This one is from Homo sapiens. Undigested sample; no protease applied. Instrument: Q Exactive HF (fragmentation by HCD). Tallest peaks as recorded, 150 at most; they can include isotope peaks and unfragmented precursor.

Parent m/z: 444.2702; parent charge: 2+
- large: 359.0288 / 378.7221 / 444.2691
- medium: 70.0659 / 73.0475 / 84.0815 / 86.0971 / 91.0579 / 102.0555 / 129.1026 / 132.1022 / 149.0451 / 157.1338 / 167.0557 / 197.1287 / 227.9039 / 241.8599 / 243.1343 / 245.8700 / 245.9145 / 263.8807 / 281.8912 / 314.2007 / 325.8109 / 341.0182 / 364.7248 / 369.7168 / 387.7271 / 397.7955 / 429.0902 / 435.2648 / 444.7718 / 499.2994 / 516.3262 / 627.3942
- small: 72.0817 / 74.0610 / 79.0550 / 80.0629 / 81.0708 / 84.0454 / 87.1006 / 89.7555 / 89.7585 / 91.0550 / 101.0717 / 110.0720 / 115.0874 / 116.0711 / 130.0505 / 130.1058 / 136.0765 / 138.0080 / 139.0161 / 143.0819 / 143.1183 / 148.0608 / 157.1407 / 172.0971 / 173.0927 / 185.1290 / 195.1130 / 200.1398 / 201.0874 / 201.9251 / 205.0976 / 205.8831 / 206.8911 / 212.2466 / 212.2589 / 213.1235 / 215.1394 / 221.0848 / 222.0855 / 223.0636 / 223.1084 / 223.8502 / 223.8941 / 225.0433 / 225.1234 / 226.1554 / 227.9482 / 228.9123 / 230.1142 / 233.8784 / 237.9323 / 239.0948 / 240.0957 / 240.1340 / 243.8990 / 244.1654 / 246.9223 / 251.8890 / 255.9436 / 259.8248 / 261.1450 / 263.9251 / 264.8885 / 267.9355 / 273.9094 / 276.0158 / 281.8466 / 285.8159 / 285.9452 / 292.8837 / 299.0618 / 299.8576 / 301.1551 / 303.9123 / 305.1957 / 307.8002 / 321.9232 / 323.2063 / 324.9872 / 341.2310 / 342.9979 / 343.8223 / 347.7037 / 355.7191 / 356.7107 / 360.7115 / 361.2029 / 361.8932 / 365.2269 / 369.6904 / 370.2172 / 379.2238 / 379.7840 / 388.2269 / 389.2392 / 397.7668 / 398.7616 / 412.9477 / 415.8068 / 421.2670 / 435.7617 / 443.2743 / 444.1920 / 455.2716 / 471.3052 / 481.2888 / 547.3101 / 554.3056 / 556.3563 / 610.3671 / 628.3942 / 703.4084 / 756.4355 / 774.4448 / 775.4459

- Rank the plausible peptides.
  1. AIRGTKEL: good, 95%

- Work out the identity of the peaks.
  378.72 -> b7++, 444.27 -> precursor++, 369.72 -> b7-H2O++, 243.13 -> y2-H2O+, 86.10 -> imm. L/I, 627.39 -> b6+, 132.10 -> y1+, 84.08 -> imm. K-NH3, 157.13 -> a2+, 102.06 -> imm. E, 499.30 -> b5+, 435.26 -> precursor-H2O++, 444.77 -> precursor++ M+1, 314.20 -> b6++, 379.22 -> b7++ M+1, 341.23 -> b3+, 756.44 -> b7+, 370.22 -> b7-H2O++ M+1, 471.31 -> a5+, 443.27 -> RGTK internal, 84.05 -> imm. E-H2O, 185.13 -> b2+, 628.39 -> b6+ M+1, 481.29 -> b5-H2O+, 261.15 -> y2+, 305.20 -> b6-H2O++, 87.10 -> imm. L/I M+1, 703.41 -> y6+, 74.06 -> imm. T, 610.37 -> b6-NH3+, 389.24 -> y3+, 547.31 -> y5+

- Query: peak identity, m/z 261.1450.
  The peak at m/z 261.1450 is assigned to y2+, which represents the last 2 residues (EL), charge 1+.

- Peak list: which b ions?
  b2, b3, b5, b6 and b7.

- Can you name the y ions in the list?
  y1, y2, y3, y5 and y6.

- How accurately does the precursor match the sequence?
  Theoretical m/z = 444.2691, thus error = +2.5 ppm.